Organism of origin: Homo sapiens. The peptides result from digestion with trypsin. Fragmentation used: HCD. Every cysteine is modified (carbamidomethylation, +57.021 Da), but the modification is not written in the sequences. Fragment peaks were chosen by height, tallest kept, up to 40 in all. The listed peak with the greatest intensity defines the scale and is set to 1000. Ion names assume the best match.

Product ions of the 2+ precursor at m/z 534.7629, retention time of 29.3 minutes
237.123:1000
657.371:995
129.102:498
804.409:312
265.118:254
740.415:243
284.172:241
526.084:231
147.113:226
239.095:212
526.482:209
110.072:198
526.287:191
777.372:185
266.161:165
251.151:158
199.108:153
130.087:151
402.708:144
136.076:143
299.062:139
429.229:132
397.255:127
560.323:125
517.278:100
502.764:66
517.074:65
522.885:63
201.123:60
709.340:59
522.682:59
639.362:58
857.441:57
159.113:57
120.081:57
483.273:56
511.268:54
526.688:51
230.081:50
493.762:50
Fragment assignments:
- 110.072: immonium H
- 129.102: y1-H2O
- 130.087: y1-NH3
- 136.076: immonium Y
- 147.113: y1
- 237.123: a2
- 251.151: internal-LH
- 265.118: b2
- 266.161: y2-H2O
- 284.172: y2
- 397.255: y3
- 402.708: y6++
- 502.764: precursor-CH4SO++
- 511.268: internal-PYLH
- 560.323: y4
- 657.371: y5
- 740.415: y6-CH4SO
- 804.409: y6
Proposed sequence: TYM[Oxidation]PYLHK [very strong]
Mods: oxidation on M3
Formula: C50H73N11O13S
Calculated mass: 1067.5110 Da
Error: +0.2 ppm
Explained intensity: 69%
Cleavages seen: 6 of 7
Taxon: Homo sapiens